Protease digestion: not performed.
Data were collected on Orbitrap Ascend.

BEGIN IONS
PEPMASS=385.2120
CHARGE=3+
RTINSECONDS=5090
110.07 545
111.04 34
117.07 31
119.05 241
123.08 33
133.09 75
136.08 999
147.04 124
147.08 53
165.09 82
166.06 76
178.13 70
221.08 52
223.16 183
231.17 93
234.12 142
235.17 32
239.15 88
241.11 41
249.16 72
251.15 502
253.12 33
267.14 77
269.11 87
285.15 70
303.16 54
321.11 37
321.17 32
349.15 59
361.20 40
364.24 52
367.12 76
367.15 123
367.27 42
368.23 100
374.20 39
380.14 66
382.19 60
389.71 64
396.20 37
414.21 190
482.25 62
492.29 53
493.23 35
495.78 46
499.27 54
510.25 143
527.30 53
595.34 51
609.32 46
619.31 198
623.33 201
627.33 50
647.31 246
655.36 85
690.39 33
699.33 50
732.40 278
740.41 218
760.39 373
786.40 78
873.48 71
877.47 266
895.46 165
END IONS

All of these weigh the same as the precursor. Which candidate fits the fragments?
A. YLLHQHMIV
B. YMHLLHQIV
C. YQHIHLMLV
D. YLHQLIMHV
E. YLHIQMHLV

Answer: E, YLHIQMHLV.

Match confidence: 99%
Explained peaks: 110.07 (Imm-H); 136.08 (Imm-Y); 231.17 (y2); 249.16 (a2); 364.24 (int. LHI); 368.23 (y3); 382.19 (int. MHL); 396.20 (b3-18); 414.21 (b3); 492.29 (int. LHIQ); 495.78 (y8^2); 499.27 (y4); 510.25 (int. HIQM); 527.30 (b4); 627.33 (y5); 655.36 (b5); 740.41 (y6); 786.40 (b6); 877.47 (y7)